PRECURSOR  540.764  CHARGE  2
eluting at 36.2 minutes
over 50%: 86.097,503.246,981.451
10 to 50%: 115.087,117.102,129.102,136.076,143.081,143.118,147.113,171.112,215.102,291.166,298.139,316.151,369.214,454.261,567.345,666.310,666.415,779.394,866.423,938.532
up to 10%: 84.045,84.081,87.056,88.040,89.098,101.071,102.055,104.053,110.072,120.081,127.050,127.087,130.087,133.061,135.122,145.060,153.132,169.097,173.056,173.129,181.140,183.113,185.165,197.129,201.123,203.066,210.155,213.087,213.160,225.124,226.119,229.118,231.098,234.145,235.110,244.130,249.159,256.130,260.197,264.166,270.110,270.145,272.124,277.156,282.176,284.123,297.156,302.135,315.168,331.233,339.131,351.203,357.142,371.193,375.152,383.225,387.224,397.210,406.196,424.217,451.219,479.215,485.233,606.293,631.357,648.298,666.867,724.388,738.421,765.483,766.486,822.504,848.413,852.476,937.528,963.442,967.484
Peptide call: VN(deam)SLYPDGSK [99%]
Formula: C47H73N11O18; Matched intensity: 56%; From protein: Transgelin (TAGLN, Q01995); Position in protein: 66-75; Organism: Homo sapiens; Observed mass: 1079.513 Da
Labelled peaks:
y1: 147.113
y2: 234.145
y3: 291.166
y4: 406.196
y5: 503.246
y6: 666.310
y7: 779.394
y8: 866.423
y9: 981.451
b2: 215.102
b3: 302.135
y1-H2O: 129.102
y1-NH3: 130.087
y5-H2O: 485.233
y6-H2O: 648.298
y8-H2O: 848.413
y9-H2O: 963.442
b3-H2O: 284.123
b4-H2O: 397.210
internal GS-H2O: 127.050
internal GS: 145.060
internal DG: 173.056
internal SL-CO: 173.129
internal SL-H2O: 183.113
internal SL: 201.123
internal N(deam)S: 203.066
internal PD: 213.087
internal LY-CO: 249.159
internal PDG: 270.110
internal LY: 277.156
internal N(deam)SL-H2O: 298.139
internal N(deam)SL: 316.151
internal PDGS: 357.142
internal N(deam)SLY: 479.215
imm K-NH3: 84.081
imm L/I: 86.097
imm D: 88.040
imm Y: 136.076

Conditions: The sample is from Homo sapiens. Experimental condition: strain: HCA2-hTert; material: primary fibroblasts; genotype: ATG7 knockout; treatment: heavy SILAC labeling (13C6 Arg, 13C6 Lys); time: 2 days of labeling; medium: SILAC MEM with 15% dialyzed FBS; setting: confluent quiescent culture. Frag. method: HCD.